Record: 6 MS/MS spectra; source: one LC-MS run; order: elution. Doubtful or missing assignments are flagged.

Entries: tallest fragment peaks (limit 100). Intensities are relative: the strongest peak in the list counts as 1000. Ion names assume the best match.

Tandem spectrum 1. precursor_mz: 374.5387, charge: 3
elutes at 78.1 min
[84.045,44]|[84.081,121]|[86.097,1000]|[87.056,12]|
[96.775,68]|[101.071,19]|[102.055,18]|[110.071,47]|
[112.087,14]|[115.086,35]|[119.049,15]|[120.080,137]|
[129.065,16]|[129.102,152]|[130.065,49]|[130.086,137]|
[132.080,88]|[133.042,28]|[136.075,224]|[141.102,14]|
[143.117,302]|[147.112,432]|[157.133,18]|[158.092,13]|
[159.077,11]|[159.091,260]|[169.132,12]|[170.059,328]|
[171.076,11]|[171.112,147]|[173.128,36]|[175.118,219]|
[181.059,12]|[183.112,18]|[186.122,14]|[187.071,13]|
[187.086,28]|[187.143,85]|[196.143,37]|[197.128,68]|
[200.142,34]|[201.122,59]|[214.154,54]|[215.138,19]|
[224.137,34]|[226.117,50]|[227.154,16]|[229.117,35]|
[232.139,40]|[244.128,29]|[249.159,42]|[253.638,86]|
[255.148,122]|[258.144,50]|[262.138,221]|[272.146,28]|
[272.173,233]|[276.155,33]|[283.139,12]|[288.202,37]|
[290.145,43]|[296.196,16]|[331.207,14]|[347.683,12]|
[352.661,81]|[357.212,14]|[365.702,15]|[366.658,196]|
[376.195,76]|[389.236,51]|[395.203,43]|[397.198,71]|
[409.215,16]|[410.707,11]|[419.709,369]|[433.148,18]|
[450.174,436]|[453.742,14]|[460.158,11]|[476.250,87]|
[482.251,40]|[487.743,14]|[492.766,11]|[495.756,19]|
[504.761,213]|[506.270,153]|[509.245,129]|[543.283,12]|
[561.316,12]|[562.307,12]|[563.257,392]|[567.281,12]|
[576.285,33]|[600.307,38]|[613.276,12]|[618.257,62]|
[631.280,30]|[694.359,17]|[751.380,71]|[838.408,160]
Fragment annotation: 175.118 -> y_1 +R; 232.139 -> y_2 +G; 395.203 -> y_3 +Y; 509.245 -> y_4 +N; 694.359 -> y_5 +K[+57.0215]; 347.683 -> y_5^2; 751.380 -> y_6 +G; 376.195 -> y_6^2; 838.408 -> y_7 +S; 419.709 -> y_7^2; 476.250 -> y_8^2 +L; 504.761 -> y_9^2 +G; 171.112 -> b_2 +LG; 158.092 -> y_1-NH3; 410.707 -> y_7-H2O^2; 495.756 -> y_9-H2O^2; 143.117 -> a_2; 258.144 -> GLS internal; 86.097 -> imm(L/I); 87.056 -> imm(N); 112.087 -> imm(R-NH3); 136.075 -> imm(Y)
Ranking:
  LGLSGK[+57.0215]NYGR (90%)
PTMs: carbamidomethylation on K6; Neutral mass: 1120.594 Da

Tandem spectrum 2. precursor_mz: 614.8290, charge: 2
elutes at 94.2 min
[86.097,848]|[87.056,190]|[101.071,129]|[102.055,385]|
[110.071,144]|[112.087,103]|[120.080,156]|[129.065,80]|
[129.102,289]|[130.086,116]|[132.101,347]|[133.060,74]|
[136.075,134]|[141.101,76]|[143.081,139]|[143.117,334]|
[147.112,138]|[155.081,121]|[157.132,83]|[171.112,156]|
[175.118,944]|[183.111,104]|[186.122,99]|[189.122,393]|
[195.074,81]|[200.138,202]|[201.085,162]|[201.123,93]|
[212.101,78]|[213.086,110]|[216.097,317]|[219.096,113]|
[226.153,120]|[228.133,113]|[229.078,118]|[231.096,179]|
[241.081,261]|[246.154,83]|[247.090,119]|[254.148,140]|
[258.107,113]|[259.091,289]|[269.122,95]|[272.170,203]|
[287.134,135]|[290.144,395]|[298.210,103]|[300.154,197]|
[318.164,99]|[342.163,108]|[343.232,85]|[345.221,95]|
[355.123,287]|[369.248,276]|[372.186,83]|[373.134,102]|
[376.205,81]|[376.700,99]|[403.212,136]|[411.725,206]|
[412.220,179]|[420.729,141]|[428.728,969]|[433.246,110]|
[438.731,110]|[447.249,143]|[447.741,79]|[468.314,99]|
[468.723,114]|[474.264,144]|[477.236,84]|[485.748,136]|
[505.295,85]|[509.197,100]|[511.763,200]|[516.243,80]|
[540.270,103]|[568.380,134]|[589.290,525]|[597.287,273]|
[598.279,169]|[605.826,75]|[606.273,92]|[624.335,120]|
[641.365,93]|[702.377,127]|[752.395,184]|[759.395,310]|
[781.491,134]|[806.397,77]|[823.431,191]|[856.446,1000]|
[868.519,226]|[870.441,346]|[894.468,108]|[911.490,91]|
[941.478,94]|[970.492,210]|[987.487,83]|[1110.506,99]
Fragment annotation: 132.101 -> y_1 +I; 189.122 -> y_2 +G; 318.164 -> y_3 +E; 228.133 -> b_2 +QV; 641.365 -> b_5 +EK[+57.0215]V; 420.729 -> b_7^2 +QA; 911.490 -> b_8 +A; 171.112 -> y_2-H2O; 300.154 -> y_3-H2O; 624.335 -> b_5-NH3; 752.395 -> b_6-NH3; 376.205 -> b_6-H2O^2; 376.700 -> b_6-NH3^2; 823.431 -> b_7-NH3; 411.725 -> b_7-H2O^2; 412.220 -> b_7-NH3^2; 894.468 -> b_8-NH3; 447.249 -> b_8-H2O^2; 447.741 -> b_8-NH3^2; 511.763 -> b_9-H2O^2; 540.270 -> b_10-H2O^2; 101.071 -> a_1; 200.138 -> a_2; 605.826 -> precursor-H2O^2; 258.107 -> AEG internal; 86.097 -> imm(L/I); 102.055 -> imm(E)
Ranking:
  QVEK[+57.0215]VQAAEGI (60%)
  QVE[+57.0215]KVQAAEGI (10%)
The doubt is over which residue is modified.
Neutral mass: 1227.643 Da

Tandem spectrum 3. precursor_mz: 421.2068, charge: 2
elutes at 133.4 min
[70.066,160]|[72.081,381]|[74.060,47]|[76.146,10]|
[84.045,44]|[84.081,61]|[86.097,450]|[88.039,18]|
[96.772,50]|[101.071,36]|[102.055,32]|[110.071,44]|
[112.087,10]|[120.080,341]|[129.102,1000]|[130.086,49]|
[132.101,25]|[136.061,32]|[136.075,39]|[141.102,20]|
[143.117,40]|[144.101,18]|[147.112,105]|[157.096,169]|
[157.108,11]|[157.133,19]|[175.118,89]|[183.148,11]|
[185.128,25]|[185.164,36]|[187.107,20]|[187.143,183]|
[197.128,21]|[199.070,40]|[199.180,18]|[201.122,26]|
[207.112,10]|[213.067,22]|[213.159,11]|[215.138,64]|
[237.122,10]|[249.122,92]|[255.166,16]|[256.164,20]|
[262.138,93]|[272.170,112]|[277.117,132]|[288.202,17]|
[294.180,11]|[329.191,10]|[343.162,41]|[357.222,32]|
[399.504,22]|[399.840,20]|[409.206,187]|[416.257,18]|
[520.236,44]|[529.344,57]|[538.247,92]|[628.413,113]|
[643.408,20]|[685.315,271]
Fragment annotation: 147.112 -> y_1 +K; 262.138 -> y_2 +D; 409.206 -> y_3 +F; 538.247 -> y_4 +E; 685.315 -> y_5 +F; 343.162 -> y_5^2; 157.096 -> b_2 +GV; 130.086 -> y_1-NH3; 520.236 -> y_4-H2O; 129.102 -> a_2; 249.122 -> FE-CO internal; 277.117 -> FE internal; 72.081 -> imm(V); 84.045 -> imm(E-H2O); 84.081 -> imm(K-NH3); 88.039 -> imm(D); 102.055 -> imm(E); 120.080 -> imm(F)
Ranking:
  GVFEFDK (98%)
PTMs: none; Neutral mass: 840.399 Da

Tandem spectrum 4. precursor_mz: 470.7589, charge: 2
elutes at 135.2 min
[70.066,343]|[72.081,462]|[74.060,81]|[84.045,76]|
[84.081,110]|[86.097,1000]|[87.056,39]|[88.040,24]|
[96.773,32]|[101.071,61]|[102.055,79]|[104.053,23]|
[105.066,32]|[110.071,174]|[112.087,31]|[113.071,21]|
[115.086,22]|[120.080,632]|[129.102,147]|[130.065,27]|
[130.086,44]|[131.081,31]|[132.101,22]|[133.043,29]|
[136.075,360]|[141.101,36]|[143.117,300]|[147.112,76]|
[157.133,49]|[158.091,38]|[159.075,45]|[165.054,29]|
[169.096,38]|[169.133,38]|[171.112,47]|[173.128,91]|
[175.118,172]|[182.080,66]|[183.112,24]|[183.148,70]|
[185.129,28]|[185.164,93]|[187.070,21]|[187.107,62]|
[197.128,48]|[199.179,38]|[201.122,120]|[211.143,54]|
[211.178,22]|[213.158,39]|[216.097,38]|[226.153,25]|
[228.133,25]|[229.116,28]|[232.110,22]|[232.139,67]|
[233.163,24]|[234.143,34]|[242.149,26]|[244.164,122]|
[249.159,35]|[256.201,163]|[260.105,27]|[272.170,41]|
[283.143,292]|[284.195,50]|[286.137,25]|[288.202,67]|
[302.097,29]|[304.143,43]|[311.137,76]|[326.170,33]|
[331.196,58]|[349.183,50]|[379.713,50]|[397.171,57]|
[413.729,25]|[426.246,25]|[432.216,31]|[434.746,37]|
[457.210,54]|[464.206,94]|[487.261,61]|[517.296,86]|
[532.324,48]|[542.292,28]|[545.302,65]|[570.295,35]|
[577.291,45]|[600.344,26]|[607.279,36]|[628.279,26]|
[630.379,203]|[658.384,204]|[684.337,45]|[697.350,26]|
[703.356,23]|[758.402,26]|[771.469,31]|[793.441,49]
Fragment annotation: 147.112 -> y_1 +K; 244.164 -> y_2 +P; 331.196 -> y_3 +S; 517.296 -> y_5 +SV; 630.379 -> y_6 +L; 793.441 -> y_7 +Y; 311.137 -> b_2 +FY; 697.350 -> b_6; 129.102 -> y_1-H2O; 130.086 -> y_1-NH3; 226.153 -> y_2-H2O; 283.143 -> a_2; 169.096 -> SV-H2O internal; 173.128 -> LS-CO internal; 183.112 -> LS-H2O internal; 187.107 -> SV internal; 201.122 -> LS internal; 70.066 -> imm(P); 72.081 -> imm(V); 84.081 -> imm(K-NH3); 86.097 -> imm(L/I); 120.080 -> imm(F); 136.075 -> imm(Y)
Ranking:
  FYLSVSPK (80%)
Neutral mass: 939.503 Da

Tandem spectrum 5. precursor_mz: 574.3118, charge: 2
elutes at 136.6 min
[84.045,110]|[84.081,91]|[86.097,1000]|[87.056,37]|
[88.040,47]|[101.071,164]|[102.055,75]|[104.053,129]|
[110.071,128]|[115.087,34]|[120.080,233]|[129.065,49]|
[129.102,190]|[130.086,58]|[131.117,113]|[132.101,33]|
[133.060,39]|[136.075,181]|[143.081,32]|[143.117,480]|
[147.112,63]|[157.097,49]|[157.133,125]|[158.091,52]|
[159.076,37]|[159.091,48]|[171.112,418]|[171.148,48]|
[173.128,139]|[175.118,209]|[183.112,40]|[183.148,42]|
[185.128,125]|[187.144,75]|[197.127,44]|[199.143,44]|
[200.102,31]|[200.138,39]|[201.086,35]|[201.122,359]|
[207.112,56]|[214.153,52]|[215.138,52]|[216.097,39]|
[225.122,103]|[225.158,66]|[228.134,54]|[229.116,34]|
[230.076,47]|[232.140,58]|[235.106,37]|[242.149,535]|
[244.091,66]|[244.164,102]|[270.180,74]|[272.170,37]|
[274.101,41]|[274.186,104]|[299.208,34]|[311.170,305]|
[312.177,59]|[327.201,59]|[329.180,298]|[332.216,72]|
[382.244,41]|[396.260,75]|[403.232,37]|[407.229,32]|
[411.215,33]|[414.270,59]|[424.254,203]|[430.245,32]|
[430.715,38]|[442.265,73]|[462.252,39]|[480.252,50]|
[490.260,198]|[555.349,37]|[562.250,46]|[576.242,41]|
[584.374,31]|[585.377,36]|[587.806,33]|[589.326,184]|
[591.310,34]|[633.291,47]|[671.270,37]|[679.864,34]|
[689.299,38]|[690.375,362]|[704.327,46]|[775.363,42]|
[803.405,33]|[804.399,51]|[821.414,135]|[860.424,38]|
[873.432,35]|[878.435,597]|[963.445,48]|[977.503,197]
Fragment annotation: 175.118 -> y_1 +R; 274.186 -> y_2 +V; 403.232 -> y_3 +E; 490.260 -> y_4 +S; 589.326 -> y_5 +V; 690.375 -> y_6 +T; 821.414 -> y_7 +M; 411.215 -> y_7^2; 878.435 -> y_8 +G; 977.503 -> y_9 +V; 171.112 -> b_2 +GI; 270.180 -> b_3 +V; 327.201 -> b_4 +G; 158.091 -> y_1-NH3; 803.405 -> y_7-H2O; 860.424 -> y_8-H2O; 430.715 -> y_8-H2O^2; 480.252 -> y_9-H2O^2; 143.117 -> a_2; 299.208 -> a_4; 129.102 -> VG-CO internal; 157.097 -> VG internal; 173.128 -> TV-CO internal; 183.112 -> TV-H2O internal; 201.122 -> TV internal; 229.116 -> EV internal; 84.045 -> imm(E-H2O); 86.097 -> imm(L/I); 102.055 -> imm(E); 104.053 -> imm(M)
Ranking:
  GIVGMTVSEVR (99%)
PTMs: none; Neutral mass: 1146.609 Da

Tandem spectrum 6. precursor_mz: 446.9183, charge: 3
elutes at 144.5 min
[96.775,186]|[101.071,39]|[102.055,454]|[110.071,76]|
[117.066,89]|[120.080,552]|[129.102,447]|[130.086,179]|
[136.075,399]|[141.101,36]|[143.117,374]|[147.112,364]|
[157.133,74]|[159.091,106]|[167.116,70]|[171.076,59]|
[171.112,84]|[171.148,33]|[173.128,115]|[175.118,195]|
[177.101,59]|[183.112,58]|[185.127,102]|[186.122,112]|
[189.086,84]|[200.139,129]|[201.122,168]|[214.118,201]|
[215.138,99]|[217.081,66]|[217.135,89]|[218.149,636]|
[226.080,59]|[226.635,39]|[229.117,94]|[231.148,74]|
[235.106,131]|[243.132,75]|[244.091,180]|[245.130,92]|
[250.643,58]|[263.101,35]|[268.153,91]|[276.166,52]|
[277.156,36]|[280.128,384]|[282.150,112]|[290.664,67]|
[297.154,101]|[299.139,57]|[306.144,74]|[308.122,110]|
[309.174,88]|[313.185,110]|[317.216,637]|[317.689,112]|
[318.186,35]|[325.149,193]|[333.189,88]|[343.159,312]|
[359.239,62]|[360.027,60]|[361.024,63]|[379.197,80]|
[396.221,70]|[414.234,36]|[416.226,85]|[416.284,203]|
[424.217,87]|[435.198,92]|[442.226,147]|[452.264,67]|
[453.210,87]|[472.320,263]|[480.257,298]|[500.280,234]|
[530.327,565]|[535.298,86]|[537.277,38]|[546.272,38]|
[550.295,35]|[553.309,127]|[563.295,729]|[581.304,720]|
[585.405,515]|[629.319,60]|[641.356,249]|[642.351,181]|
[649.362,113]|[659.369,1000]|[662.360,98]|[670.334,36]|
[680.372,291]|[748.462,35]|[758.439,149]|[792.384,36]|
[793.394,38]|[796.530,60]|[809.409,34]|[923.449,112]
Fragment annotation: 147.112 -> y_1 +K; 218.149 -> y_2 +A; 317.216 -> y_3 +V; 416.284 -> y_4 +V; 530.327 -> y_5 +N; 659.369 -> y_6 +E; 758.439 -> y_7 +V; 276.166 -> b_2 +KF; 333.189 -> b_3 +G; 480.257 -> b_4 +F; 581.304 -> b_5 +T; 680.372 -> b_6 +V; 809.409 -> b_7 +E; 923.449 -> b_8 +N; 129.102 -> y_1-H2O; 130.086 -> y_1-NH3; 200.139 -> y_2-H2O; 201.122 -> y_2-NH3; 641.356 -> y_6-H2O; 563.295 -> b_5-H2O; 282.150 -> b_5-H2O^2; 662.360 -> b_6-H2O; 792.384 -> b_7-NH3; 452.264 -> a_4; 553.309 -> a_5; 143.117 -> VA-CO internal; 171.112 -> VA internal; 186.122 -> NV-CO internal; 214.118 -> NV internal; 226.080 -> EN-H2O internal; 229.117 -> VE internal; 244.091 -> EN internal; 306.144 -> GFT internal; 313.185 -> NVV internal; 325.149 -> VEN-H2O internal; 343.159 -> VEN internal; 442.226 -> VENV internal; 453.210 -> FGFT internal; 102.055 -> imm(E); 120.080 -> imm(F)
Ranking:
  KFGFTVENVVAK (99%)
PTMs: none; Neutral mass: 1337.733 Da

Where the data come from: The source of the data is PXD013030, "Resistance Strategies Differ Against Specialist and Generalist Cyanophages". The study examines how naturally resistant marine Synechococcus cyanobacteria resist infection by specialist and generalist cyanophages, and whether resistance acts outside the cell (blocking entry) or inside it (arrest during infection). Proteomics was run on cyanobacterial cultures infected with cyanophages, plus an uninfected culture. Sample details: organism: Synechococcus; treatment: cyanophage infection. Protease: trypsin. Acquisition details: instrument Q Exactive, fragmentation HCD.